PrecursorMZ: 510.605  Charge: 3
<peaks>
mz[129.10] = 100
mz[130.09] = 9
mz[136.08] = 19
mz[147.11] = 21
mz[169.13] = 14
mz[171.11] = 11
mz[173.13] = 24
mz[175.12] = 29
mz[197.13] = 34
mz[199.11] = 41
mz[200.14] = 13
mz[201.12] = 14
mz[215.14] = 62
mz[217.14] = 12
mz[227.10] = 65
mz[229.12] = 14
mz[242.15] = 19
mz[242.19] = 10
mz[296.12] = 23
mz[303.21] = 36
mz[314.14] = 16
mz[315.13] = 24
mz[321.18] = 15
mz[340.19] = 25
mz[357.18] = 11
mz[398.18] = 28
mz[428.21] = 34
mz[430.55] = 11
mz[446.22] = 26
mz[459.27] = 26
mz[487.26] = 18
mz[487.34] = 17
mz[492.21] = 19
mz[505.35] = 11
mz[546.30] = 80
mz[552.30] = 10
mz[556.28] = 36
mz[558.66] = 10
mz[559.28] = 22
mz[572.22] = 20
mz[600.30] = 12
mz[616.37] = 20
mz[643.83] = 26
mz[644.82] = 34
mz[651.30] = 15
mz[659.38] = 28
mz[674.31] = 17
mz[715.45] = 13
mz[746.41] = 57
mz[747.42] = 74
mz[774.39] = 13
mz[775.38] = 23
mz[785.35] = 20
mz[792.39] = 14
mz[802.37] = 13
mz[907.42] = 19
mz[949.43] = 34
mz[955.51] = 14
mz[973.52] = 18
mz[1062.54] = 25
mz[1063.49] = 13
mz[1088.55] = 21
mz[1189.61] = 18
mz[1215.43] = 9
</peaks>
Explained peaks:
129.10 → y1-H2O
130.09 → y1-NH3
147.11 → y1
242.19 → b2
321.18 → y3
559.28 → y5
644.82 → y11++
674.31 → y6
802.37 → y7
949.43 → y8
Assignment: KIPEIFQDTHSSK [fairly confident, 90%]
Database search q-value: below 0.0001 | Protein's organism: Saccharomyces cerevisiae | Measured neutral mass: 1528.793 Da | Order not shown by the fragments: K1-I2, P3-I5, T9-H10

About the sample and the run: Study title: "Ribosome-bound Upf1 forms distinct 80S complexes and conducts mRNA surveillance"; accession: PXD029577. Sampled organism(s): Saccharomyces cerevisiae. Sample conditions: method: Orbitrap Fusion Lumos, C-terminal FLAG tag dataset. Proteins were digested with trypsin.